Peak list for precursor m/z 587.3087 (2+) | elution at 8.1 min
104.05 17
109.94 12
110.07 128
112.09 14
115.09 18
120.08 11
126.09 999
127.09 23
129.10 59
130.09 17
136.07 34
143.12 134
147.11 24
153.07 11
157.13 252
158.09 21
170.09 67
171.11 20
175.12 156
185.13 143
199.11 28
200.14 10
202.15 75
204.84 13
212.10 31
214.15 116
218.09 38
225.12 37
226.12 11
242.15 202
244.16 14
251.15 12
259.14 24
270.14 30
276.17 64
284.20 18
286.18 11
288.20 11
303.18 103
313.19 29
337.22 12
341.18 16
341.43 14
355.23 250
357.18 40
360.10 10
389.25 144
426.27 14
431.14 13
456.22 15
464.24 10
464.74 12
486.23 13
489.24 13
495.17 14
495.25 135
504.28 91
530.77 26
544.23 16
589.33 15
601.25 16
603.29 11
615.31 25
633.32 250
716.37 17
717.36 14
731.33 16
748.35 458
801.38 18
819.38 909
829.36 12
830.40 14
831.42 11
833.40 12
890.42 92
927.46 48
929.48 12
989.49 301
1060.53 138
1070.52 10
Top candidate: LAK[+42.0106]ADEDITR
Assignment confidence: confident
Not ruled out: none
PTMs: acetylation on K3; Elemental formula: C49H84N14O19; Precursor mass error: -0.7 ppm; Explained intensity: 79%; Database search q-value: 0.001; From protein: Valine--tRNA ligase (valS, O06851); Position in protein: 854-863; Organism: Streptomyces coelicolor; Precursor neutral mass: 1172.603 Da
Peak assignments: 112.09 = Imm-R-NH3, 126.09 = Imm-K(ac)-NH3, 143.12 = Imm-K(ac), 157.13 = a(2), 158.09 = y(1)-NH3, 175.12 = y(1), 185.13 = b(2), 214.15 = AK[+42.0106]-CO internal, 242.15 = AK[+42.0106] internal, 259.14 = y(2)-NH3, 276.17 = y(2), 313.19 = AK[+42.0106]A internal, 337.22 = b(3)-H2O, 355.23 = b(3), 357.18 = K[+42.0106]AD internal, 360.10 = DED internal, 389.25 = y(3), 426.27 = b(4), 431.14 = ADED internal, 495.25 = y(8)++, 504.28 = y(4), 530.77 = y(9)++, 615.31 = y(5)-H2O, 633.32 = y(5), 748.35 = y(6), 801.38 = y(7)-H2O, 819.38 = y(7), 989.49 = y(8), 1060.53 = y(9)

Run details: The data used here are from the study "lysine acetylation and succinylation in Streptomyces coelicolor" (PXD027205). The analysed material came from Streptomyces coelicolor. Sample details: strain: M145; material: mycelium cells; medium: TSB with 50 mM glucose; time: log phase, 2 days. Proteolytic enzyme: trypsin. Instrument = Q Exactive HF-X; fragmentation = HCD.